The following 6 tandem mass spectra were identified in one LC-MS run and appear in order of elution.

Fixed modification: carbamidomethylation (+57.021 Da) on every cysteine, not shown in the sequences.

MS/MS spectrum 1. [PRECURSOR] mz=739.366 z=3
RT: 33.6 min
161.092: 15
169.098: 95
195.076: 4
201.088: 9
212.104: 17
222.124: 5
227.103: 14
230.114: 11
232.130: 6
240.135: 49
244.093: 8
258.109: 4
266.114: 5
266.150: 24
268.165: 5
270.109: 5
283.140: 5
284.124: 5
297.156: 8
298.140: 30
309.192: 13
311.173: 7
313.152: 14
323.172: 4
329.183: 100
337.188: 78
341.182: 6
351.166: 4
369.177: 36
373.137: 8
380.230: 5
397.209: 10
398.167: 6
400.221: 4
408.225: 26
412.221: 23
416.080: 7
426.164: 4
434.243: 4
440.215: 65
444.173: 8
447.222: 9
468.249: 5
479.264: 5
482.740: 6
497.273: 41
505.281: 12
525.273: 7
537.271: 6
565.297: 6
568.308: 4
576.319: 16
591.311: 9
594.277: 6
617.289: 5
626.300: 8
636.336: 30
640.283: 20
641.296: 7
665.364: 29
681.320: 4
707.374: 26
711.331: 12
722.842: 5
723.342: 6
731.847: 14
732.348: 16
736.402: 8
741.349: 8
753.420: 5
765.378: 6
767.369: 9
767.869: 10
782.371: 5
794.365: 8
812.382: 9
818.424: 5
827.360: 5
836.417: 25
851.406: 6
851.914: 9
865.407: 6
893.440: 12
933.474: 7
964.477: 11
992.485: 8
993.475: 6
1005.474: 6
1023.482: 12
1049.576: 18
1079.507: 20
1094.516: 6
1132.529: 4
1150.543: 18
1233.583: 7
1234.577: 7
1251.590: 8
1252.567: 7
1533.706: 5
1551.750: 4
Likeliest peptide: APEAAPVAEGADATQTAPAPAPAAA
Confidence: 99%
Intensity explained: 69%; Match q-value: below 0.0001; Organism: Gibberella zeae; Measured neutral mass: 2215.076 Da
Ion assignments: y(2) = 161.092; b(2) = 169.098; internal EA = 201.088; internal TQ-H2O = 212.104; internal PE = 227.103; internal TQ = 230.114; y(3) = 232.130; internal AAP = 240.135; internal GAD = 244.093; internal AEG = 258.109; internal PAP = 266.150; internal APV = 268.165; b(3) = 298.140; y(4)-H2O = 311.173; y(4) = 329.183; internal APAP = 337.188; a(4) = 341.182; b(4)-H2O = 351.166; b(4) = 369.177; internal EGAD = 373.137; internal PVAE = 397.209; y(5) = 400.221; internal PAPAA = 408.225; a(5) = 412.221; internal PAPAP = 434.243; b(5) = 440.215; y(6) = 497.273; internal PAPAPA = 505.281; b(6) = 537.271; internal PEAAPV = 565.297; y(7) = 568.308; b(7) = 636.336; y(8) = 665.364; b(8) = 707.374; y(9) = 736.402; b(9) = 836.417; b(10) = 893.440; b(11) = 964.477; b(12) = 1079.507; b(13)-H2O = 1132.529; b(13) = 1150.543; b(14)-H2O = 1233.583; b(14)-H2O iso1 = 1234.577; b(14) = 1251.590

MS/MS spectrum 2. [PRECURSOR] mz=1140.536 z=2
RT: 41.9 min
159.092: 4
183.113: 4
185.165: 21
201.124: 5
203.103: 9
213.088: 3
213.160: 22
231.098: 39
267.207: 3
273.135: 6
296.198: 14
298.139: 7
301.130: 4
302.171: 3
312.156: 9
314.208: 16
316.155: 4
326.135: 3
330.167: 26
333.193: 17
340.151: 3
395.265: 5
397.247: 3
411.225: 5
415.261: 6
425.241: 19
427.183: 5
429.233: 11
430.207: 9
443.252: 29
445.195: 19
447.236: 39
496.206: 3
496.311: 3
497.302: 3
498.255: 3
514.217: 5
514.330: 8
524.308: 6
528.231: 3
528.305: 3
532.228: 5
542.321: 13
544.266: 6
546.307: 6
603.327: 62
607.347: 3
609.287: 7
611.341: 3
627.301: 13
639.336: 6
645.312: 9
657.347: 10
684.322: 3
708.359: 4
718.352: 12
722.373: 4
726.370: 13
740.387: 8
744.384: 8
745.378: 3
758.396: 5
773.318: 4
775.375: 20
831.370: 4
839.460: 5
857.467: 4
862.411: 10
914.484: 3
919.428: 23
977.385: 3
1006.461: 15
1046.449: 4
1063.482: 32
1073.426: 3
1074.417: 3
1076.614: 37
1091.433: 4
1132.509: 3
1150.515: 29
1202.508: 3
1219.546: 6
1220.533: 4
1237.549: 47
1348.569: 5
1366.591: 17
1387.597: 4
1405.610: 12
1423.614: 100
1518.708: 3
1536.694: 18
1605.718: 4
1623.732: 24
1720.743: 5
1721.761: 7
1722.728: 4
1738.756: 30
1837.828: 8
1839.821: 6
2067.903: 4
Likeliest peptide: LVTEVDSLGESSGSGSGDGVNWK
Confidence: 99%
Intensity explained: 79%; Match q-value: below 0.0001; Organism: Gibberella zeae; Measured neutral mass: 2279.057 Da
Ion assignments: imm W = 159.092; internal VT-H2O = 183.113; a(2) = 185.165; internal VT = 201.124; internal TE-CO = 203.103; internal TE-H2O = 213.088; b(2) = 213.160; internal TE = 231.098; internal NW-CO = 273.135; b(3)-H2O = 296.198; internal NW = 301.130; internal VTE-H2O = 312.156; b(3) = 314.208; internal VTE = 330.167; y(2) = 333.193; b(4)-H2O = 425.241; internal VTEV = 429.233; y(3)-NH3 = 430.207; b(4) = 443.252; internal TEVD = 445.195; y(3) = 447.236; b(5)-H2O = 524.308; b(5) = 542.321; y(4) = 546.307; y(5) = 603.327; b(6)-H2O = 639.336; b(6) = 657.347; y(6) = 718.352; b(7)-H2O = 726.370; b(7) = 744.384; y(7) = 775.375; b(8)-H2O = 839.460; b(8) = 857.467; y(8) = 862.411; b(9) = 914.484; y(9) = 919.428; y(10) = 1006.461; y(11)-NH3 = 1046.449; y(11) = 1063.482; y(12)-H2O = 1132.509; y(12) = 1150.515; y(13)-H2O = 1219.546; y(13) = 1237.549; y(14)-H2O = 1348.569; y(14) = 1366.591; y(15)-H2O = 1405.610; y(15) = 1423.614; y(16) = 1536.694; y(17)-H2O = 1605.718; y(17) = 1623.732; y(18)-H2O = 1720.743; y(18)-H2O iso1 = 1721.761; y(18) = 1738.756; y(19) = 1837.828; y(21) = 2067.903

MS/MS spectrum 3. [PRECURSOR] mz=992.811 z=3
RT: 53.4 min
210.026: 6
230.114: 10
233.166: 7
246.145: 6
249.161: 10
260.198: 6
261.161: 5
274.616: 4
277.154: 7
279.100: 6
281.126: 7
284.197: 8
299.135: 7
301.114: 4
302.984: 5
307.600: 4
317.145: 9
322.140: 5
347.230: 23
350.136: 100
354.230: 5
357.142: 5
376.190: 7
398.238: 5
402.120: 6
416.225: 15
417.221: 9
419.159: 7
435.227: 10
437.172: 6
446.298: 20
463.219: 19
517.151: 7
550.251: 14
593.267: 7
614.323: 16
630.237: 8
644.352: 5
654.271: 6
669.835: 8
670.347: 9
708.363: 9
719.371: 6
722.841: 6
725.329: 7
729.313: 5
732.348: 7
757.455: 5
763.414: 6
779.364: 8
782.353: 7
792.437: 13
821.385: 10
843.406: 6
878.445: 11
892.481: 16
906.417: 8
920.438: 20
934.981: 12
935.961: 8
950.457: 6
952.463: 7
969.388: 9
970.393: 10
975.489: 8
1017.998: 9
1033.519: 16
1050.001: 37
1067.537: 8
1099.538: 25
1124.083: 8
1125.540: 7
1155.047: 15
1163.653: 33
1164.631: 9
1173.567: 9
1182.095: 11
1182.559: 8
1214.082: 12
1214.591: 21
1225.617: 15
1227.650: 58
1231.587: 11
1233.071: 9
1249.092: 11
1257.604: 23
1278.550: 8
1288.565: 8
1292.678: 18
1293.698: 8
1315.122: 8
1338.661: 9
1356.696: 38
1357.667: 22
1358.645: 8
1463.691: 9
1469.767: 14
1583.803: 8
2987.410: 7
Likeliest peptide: ADYLSTQVDDNGDLIEPTHALM(ox)DVSLK
Confidence: 99%
Intensity explained: 53%; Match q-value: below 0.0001; Organism: Gibberella zeae; Measured neutral mass: 2975.411 Da
Ion assignments: internal TQ = 230.114; internal YL-CO = 249.161; y(2) = 260.198; internal YL = 277.154; internal DY = 279.100; internal STQ-H2O = 299.135; internal STQ = 317.145; a(3) = 322.140; y(3) = 347.230; b(3) = 350.136; a(4) = 435.227; y(4) = 446.298; b(4) = 463.219; b(5) = 550.251; y(11)++ = 614.323; y(12)-H2O++ = 669.835; y(6) = 708.363; b(7) = 779.364; y(8) = 892.481; y(17)++ = 934.981; y(19)++ = 1050.001; y(20)-CH4SO++ = 1067.537; y(20)++ = 1099.538; y(21)-NH3++ = 1155.047; y(22)-CH4SO++ = 1182.095; y(22)++ = 1214.082; y(22)++ iso1 = 1214.591; y(23)-CH4SO++ = 1225.617; y(11) = 1227.650; y(23)-NH3++ = 1249.092; y(23)++ = 1257.604; y(12)-H2O = 1338.661; y(12) = 1356.696; y(13) = 1469.767

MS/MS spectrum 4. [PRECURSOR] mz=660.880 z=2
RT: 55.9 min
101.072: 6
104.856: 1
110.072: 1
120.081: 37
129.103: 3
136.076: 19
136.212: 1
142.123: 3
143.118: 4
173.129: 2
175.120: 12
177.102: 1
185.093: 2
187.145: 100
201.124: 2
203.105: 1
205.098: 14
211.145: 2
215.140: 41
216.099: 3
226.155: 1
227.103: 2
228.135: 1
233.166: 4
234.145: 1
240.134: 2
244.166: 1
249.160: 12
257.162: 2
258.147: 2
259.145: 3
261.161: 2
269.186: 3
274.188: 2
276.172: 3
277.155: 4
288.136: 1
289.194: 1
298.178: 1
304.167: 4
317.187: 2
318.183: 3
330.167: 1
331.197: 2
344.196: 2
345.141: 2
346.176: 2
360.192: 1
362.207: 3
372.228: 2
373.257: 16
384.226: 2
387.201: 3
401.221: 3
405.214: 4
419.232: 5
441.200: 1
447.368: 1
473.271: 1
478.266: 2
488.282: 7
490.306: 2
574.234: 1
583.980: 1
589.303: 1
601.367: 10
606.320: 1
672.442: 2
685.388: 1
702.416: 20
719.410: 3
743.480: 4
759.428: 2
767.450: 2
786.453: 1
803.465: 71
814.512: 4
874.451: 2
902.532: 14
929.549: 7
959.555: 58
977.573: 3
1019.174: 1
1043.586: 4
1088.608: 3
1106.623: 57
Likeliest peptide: TLFGVTTLDVVR
Confidence: 99%
Intensity explained: 78%; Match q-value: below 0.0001; Organism: Gibberella zeae; Measured neutral mass: 1319.745 Da
Ion assignments: imm F = 120.081; internal VT-CO = 173.129; y(1) = 175.120; internal FG-CO = 177.102; internal TT-H2O = 185.093; a(2) = 187.145; internal VT = 201.124; internal TT = 203.105; internal FG = 205.098; b(2) = 215.140; internal LF-CO = 233.166; internal GVT-H2O = 240.134; y(2)-NH3 = 257.162; internal GVT = 258.147; internal LF = 261.161; y(2) = 274.188; internal FGV = 304.167; internal LFG = 318.183; internal TLD = 330.167; b(3)-H2O = 344.196; b(3) = 362.207; y(3) = 373.257; b(4)-H2O = 401.221; internal FGVT = 405.214; b(4) = 419.232; y(4) = 488.282; y(5) = 601.367; y(6)-NH3 = 685.388; y(6) = 702.416; y(7) = 803.465; y(8) = 902.532; y(9) = 959.555; y(10)-H2O = 1088.608; y(10) = 1106.623

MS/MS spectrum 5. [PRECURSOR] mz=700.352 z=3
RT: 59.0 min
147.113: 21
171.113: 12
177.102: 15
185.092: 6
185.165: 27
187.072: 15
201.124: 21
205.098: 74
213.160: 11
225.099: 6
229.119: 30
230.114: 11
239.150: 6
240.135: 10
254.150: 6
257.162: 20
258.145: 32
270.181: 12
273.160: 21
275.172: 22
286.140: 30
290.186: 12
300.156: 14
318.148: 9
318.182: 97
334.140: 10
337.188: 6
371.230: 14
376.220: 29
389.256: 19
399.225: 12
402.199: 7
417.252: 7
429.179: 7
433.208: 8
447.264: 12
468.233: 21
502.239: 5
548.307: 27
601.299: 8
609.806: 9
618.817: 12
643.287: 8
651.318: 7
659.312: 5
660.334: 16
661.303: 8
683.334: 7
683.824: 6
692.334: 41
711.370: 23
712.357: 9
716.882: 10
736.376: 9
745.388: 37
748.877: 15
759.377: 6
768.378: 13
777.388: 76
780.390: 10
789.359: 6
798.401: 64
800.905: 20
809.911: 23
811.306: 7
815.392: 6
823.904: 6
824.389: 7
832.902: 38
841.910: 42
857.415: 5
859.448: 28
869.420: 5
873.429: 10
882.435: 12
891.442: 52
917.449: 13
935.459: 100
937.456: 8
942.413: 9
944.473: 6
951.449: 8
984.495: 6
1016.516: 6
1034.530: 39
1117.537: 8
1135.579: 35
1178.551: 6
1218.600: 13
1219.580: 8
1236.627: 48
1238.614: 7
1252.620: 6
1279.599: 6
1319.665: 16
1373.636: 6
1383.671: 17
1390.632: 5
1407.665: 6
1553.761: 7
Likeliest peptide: FGIVEGLM(ox)TTVHSYTATQK
Confidence: 99%
Intensity explained: 80%; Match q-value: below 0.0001; Organism: Gibberella zeae; Measured neutral mass: 2098.034 Da
Ion assignments: y(1) = 147.113; internal GI = 171.113; a(2) = 177.102; internal IV-CO = 185.165; internal EG = 187.072; internal TV = 201.124; b(2) = 205.098; internal IV = 213.160; internal HS = 225.099; internal VE = 229.119; internal TQ = 230.114; y(2)-H2O = 257.162; y(2)-NH3 = 258.145; internal GIV = 270.181; y(2) = 275.172; internal VEG = 286.140; a(3) = 290.186; internal EGL = 300.156; internal GLM(ox) = 318.148; b(3) = 318.182; y(3) = 376.220; a(4) = 389.256; internal GIVE = 399.225; internal TATQ = 402.199; b(4) = 417.252; y(8)++ = 468.233; y(5) = 548.307; y(11)-H2O++ = 609.806; y(11)++ = 618.817; y(12)-CH4SO++ = 660.334; y(12)-H2O++ = 683.334; y(12)-NH3++ = 683.824; y(12)++ = 692.334; y(6) = 711.370; y(13)-CH4SO++ = 716.882; y(14)-CH4SO++ = 745.388; y(13)++ = 748.877; y(14)-H2O++ = 768.378; y(14)++ = 777.388; y(7)-H2O = 780.390; y(7) = 798.401; y(15)-CH4SO++ = 809.911; y(15)-H2O++ = 832.902; y(15)++ = 841.910; y(16)-CH4SO++ = 859.448; y(16)-H2O++ = 882.435; y(16)++ = 891.442; y(8)-H2O = 917.449; y(8) = 935.459; y(9)-H2O = 1016.516; y(9) = 1034.530; y(10) = 1135.579; y(11) = 1236.627; y(12)-CH4SO = 1319.665; y(12) = 1383.671; y(14) = 1553.761

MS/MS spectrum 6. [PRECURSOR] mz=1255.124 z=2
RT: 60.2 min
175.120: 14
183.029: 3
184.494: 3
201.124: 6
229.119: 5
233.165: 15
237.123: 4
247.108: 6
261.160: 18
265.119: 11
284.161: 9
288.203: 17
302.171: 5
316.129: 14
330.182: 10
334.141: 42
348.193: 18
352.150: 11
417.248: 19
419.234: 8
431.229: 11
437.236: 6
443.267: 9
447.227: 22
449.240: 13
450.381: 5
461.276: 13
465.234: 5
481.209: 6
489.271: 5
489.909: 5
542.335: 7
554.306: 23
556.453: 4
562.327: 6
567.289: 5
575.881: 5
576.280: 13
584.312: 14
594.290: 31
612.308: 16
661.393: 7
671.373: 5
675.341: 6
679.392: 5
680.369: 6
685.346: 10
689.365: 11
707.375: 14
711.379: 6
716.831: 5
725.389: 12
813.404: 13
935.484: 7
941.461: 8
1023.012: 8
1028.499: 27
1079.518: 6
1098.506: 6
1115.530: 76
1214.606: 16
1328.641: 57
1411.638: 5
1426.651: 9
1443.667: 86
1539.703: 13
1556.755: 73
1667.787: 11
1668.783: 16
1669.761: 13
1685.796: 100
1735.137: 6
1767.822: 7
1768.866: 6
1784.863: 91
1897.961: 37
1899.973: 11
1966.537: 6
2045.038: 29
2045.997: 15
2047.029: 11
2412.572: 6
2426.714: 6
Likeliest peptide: YTSIFIVEIDNVSSQQMHEIR
Confidence: 99%
Intensity explained: 80%; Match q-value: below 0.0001; Organism: Gibberella zeae; Measured neutral mass: 2508.233 Da
Ion assignments: y(1) = 175.120; internal SI = 201.124; internal VE = 229.119; internal IF-CO = 233.165; a(2) = 237.123; b(2)-H2O = 247.108; internal IF = 261.160; b(2) = 265.119; internal TSI-H2O = 284.161; y(2) = 288.203; internal TSI = 302.171; internal SIF-H2O = 330.182; b(3)-H2O = 334.141; internal SIF = 348.193; b(3) = 352.150; y(3) = 417.248; b(4)-H2O = 447.227; internal TSIF = 449.240; internal SIFI = 461.276; b(4) = 465.234; internal FIVE = 489.271; y(4) = 554.306; a(5) = 584.312; b(5)-H2O = 594.290; b(5) = 612.308; y(5) = 685.346; b(6)-H2O = 707.375; b(6) = 725.389; y(6) = 813.404; b(8)-H2O = 935.484; y(7) = 941.461; y(17)++ = 1023.012; y(8) = 1028.499; y(9)-NH3 = 1098.506; y(9) = 1115.530; y(10) = 1214.606; y(11) = 1328.641; y(12)-NH3 = 1426.651; y(12) = 1443.667; y(13) = 1556.755; y(14)-H2O = 1667.787; y(14)-NH3 = 1668.783; y(14) = 1685.796; y(15)-NH3 = 1767.822; y(15) = 1784.863; y(16) = 1897.961; y(17) = 2045.038

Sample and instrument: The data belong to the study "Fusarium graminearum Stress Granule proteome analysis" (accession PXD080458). Species: Fusarium graminearum. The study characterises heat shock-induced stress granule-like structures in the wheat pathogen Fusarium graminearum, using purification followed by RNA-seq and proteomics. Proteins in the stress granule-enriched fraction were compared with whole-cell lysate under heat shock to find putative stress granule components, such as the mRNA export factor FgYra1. The sample: extract: stress granule-enriched fraction. The protein sample was treated with trypsin for digestion. MS used: Q Exactive.